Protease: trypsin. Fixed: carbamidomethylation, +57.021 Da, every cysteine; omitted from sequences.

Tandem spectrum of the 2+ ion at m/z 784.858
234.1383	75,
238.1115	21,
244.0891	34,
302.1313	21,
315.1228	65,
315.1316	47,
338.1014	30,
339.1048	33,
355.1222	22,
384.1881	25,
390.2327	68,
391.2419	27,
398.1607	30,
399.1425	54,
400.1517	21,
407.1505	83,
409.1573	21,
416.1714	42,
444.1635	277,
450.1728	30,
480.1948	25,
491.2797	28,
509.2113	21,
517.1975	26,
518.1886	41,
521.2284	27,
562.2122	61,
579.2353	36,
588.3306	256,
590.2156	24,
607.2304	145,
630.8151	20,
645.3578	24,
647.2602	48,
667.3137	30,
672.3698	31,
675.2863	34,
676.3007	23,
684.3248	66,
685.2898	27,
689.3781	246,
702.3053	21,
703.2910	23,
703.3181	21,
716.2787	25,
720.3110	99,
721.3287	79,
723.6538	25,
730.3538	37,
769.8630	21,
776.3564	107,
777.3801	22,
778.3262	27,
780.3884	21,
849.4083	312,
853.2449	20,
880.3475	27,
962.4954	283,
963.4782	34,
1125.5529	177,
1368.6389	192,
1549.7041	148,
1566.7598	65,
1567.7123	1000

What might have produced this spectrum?
1. AENEYLCTPTGVSK (very high, 99%)

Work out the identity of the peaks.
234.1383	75 ?,
238.1115	21 ?,
244.0891	34 internal EN,
302.1313	21 ?,
315.1228	65 ?,
315.1316	47 b3,
338.1014	30 ?,
339.1048	33 ?,
355.1222	22 ?,
384.1881	25 ?,
390.2327	68 y4,
391.2419	27 ?,
398.1607	30 ?,
399.1425	54 ?,
400.1517	21 ?,
407.1505	83 internal NEY,
409.1573	21 ?,
416.1714	42 ?,
444.1635	277 ?,
450.1728	30 ?,
480.1948	25 ?,
491.2797	28 y5,
509.2113	21 ?,
517.1975	26 ?,
518.1886	41 ?,
521.2284	27 ?,
562.2122	61 ?,
579.2353	36 a5,
588.3306	256 y6,
590.2156	24 ?,
607.2304	145 b5,
630.8151	20 ?,
645.3578	24 ?,
647.2602	48 ?,
667.3137	30 ?,
672.3698	31 ?,
675.2863	34 ?,
676.3007	23 ?,
684.3248	66 ?,
685.2898	27 ?,
689.3781	246 y7,
702.3053	21 b6-H2O,
703.2910	23 b6-NH3,
703.3181	21 ?,
716.2787	25 ?,
720.3110	99 b6,
721.3287	79 ?,
723.6538	25 ?,
730.3538	37 ?,
769.8630	21 ?,
776.3564	107 precursor-NH3++,
777.3801	22 ?,
778.3262	27 ?,
780.3884	21 ?,
849.4083	312 y8,
853.2449	20 ?,
880.3475	27 b7,
962.4954	283 y9,
963.4782	34 ?,
1125.5529	177 y10,
1368.6389	192 y12,
1549.7041	148 ?,
1566.7598	65 ?,
1567.7123	1000 ?

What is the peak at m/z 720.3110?
m/z 720.3110: b6, the first 6 residues (AENEYL), charge 1+.

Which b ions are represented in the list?
b3, b5, b6 and b7.